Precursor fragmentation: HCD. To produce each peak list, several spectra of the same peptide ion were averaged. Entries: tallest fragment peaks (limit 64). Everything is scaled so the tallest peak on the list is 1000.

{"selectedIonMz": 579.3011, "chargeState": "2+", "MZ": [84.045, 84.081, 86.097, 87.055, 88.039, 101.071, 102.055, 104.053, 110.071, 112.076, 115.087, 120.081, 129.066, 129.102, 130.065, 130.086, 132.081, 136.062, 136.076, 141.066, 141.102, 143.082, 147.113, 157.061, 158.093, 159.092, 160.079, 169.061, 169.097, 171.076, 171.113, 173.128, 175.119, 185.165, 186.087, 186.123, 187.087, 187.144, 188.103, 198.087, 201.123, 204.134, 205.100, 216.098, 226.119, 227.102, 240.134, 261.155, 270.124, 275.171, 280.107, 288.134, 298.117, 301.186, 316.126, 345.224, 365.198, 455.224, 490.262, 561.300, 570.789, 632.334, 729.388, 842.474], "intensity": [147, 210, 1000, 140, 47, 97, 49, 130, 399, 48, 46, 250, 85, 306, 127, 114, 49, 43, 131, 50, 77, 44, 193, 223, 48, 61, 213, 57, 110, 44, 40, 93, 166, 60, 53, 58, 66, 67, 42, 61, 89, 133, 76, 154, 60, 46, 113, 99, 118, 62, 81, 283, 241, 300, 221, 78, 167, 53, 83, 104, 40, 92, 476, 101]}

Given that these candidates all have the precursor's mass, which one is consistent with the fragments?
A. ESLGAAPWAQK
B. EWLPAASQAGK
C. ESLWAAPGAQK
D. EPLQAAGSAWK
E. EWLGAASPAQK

Selected: B, EWLPAASQAGK.

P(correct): 99%
Assignments: 147.113 is y1 +K, 204.134 is y2 +G, 275.171 is y3 +A, 490.262 is y5 +SQ, 561.300 is y6 +A, 632.334 is y7 +A, 729.388 is y8 +P, 365.198 is y8²⁺, 842.474 is y9 +L, 316.126 is b2 +EW, 129.102 is y1-H2O, 130.086 is y1-NH3, 186.123 is y2-H2O, 298.117 is b2-H2O, 102.055 is a1, 288.134 is a2, 570.789 is p-NH3²⁺, 115.087 is internal AA-CO, 129.066 is internal AG, 141.102 is internal PA-CO, 143.082 is internal AA, 169.097 is internal PA, 188.103 is internal SQ-CO, 198.087 is internal SQ-H2O, 216.098 is internal SQ, 240.134 is internal PAA, 455.224 is internal PAASQ, 84.045 is imm(E-H2O), 84.081 is imm(K-NH3), 86.097 is imm(L/I), 101.071 is imm(Q), 159.092 is imm(W)